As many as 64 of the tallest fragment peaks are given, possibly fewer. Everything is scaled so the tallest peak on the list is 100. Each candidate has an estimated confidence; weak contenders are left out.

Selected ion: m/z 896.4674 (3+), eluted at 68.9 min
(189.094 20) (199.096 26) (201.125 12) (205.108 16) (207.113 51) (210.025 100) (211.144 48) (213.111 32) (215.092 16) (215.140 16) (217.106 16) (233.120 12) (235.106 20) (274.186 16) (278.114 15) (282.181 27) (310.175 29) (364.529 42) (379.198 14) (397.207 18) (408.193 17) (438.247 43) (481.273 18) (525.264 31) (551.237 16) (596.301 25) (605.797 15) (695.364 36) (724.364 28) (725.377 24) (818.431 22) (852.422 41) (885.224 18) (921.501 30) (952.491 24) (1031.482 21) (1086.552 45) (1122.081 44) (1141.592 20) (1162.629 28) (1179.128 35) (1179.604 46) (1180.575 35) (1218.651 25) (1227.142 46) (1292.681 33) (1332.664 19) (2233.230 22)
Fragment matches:
310.18,y2
525.26,y4
596.30,y5
724.36,y6
852.42,y7
1179.60,y10
1292.68,y11
1086.55,y19++
1122.08,y20++
1227.14,y22++
818.43,y22+++
235.11,b2
1218.65,y22-NH3++
207.11,a2
282.18,PLA internal
ID: AYPLADSQLSITILDLVQQATNYK + a sodium ion in place of a proton (+21.982 Da) (site open)
Estimated confidence: 40%

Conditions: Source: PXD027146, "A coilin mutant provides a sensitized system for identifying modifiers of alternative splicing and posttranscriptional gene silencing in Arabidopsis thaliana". Derived from Arabidopsis thaliana. Peptides were produced with trypsin as the protease. The peptide ions were fragmented by HCD; the mass spectrometer was Q Exactive.